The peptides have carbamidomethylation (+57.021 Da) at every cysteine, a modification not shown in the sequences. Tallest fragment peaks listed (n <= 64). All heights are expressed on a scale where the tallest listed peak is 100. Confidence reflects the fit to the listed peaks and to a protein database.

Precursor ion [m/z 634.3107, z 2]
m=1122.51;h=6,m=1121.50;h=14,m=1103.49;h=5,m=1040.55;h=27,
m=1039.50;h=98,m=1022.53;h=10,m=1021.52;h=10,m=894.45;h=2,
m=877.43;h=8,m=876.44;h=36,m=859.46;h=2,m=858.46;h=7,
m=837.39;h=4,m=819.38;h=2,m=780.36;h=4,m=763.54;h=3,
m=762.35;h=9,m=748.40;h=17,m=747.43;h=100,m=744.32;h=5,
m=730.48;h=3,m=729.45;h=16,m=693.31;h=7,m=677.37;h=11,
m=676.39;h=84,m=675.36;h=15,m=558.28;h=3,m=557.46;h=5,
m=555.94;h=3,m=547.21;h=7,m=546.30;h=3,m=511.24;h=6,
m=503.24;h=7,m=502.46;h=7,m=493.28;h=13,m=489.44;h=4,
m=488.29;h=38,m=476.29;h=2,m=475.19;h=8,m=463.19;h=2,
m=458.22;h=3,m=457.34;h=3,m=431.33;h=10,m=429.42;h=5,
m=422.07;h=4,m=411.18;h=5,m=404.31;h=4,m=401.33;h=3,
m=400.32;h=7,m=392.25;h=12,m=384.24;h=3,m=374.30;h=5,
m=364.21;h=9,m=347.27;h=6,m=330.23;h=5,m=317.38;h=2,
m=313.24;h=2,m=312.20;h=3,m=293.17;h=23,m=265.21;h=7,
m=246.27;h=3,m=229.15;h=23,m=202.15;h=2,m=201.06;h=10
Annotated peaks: 246.27 y2; 317.38 y3; 431.33 y5; 488.29 y6; 676.39 y8; 747.43 y9; 876.44 y10; 1039.50 y11; 229.15 b2; 392.25 b3; 693.31 b6; 780.36 b7; 837.39 b8; 894.45 b9; 1121.50 b12; 729.45 y9-H2O; 858.46 y10-H2O; 1021.52 y11-H2O; 503.24 b4-H2O; 675.36 b6-H2O; 762.35 b7-H2O; 819.38 b8-H2O; 1103.49 b12-H2O; 201.06 a2; 364.21 a3; 493.28 a4; 489.44 y6 13C; 677.37 y8 13C; 748.40 y9 13C; 763.54 b7-H2O 13C; 877.43 y10 13C; 1040.55 y11 13C; 1122.51 b12 13C
Proposed sequence: VEYEATSGGGAVK 99%
Modified residues: none
Chemical formula: C54H86N14O21
Calculated mass: 1266.6092 Da
Error: -1.9 ppm
Intensity explained: 80%
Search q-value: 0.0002
Protein: Nucleoid-associated protein B9G79_01025 (B9G79_01025, A0A1Z3N446)
Residues: 32-44
Observed mass: 1266.607 Da
Residues whose order the peaks leave open: V1-E2

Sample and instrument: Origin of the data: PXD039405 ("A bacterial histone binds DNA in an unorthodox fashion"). Sample details: organism: Bdellovibrio bacteriovorus; material: cells; extract: sucrose gradient top fraction (soluble cytosolic proteins); method: LTQ Orbitrap Velos, CID, 120 min stepped gradient. Protease: trypsin. Dissociation method: CID. Fragment tolerance: 0.5 m/z.